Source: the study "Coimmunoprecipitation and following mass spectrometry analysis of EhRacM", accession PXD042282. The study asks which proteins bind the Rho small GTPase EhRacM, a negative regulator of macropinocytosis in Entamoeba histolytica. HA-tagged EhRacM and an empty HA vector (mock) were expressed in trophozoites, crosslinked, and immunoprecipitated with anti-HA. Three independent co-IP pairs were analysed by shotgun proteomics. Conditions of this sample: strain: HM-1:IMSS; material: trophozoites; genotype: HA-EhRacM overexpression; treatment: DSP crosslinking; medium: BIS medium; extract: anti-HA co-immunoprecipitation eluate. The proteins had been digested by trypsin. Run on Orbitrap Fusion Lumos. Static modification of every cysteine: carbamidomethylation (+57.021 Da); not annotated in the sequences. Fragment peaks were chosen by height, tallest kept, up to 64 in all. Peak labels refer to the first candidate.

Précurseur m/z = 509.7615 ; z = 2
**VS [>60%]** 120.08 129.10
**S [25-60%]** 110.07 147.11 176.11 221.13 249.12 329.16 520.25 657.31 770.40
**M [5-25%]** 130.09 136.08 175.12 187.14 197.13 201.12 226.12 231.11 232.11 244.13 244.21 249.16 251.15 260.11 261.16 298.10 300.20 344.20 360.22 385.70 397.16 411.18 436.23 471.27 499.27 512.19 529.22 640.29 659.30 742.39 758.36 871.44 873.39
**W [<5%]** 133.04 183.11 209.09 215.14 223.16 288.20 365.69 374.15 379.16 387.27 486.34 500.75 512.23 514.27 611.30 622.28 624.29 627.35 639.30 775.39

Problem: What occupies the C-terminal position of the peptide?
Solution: Lysine (K)

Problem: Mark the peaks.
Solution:
147.11 → y1 +K
261.16 → y2 +N
360.22 → y3 +V
520.25 → y4 +C
657.31 → y5 +H
329.16 → y5²⁺
770.40 → y6 +I
385.70 → y6²⁺
871.44 → y7 +T
436.23 → y7²⁺
249.12 → b2 +FT
499.27 → b4 +IH
659.30 → b5 +C
758.36 → b6 +V
129.10 → y1-H2O
130.09 → y1-NH3
244.13 → y2-NH3
640.29 → y5-NH3
231.11 → b2-H2O
344.20 → b3-H2O
221.13 → a2
471.27 → a4
500.75 → parent-H2O²⁺
187.14 → int. TI-CO
197.13 → int. TI-H2O
215.14 → int. TI
223.16 → int. IH-CO
232.11 → int. CV-CO
251.15 → int. IH
260.11 → int. CV
298.10 → int. HC
374.15 → int. CVN
397.16 → int. HCV
411.18 → int. IHC
512.23 → int. TIHC
110.07 → Imm-H
120.08 → Imm-F
133.04 → Imm-C(cam)

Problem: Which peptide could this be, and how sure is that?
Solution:
* FTIHCVNK - 99%

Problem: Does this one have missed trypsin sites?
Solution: No.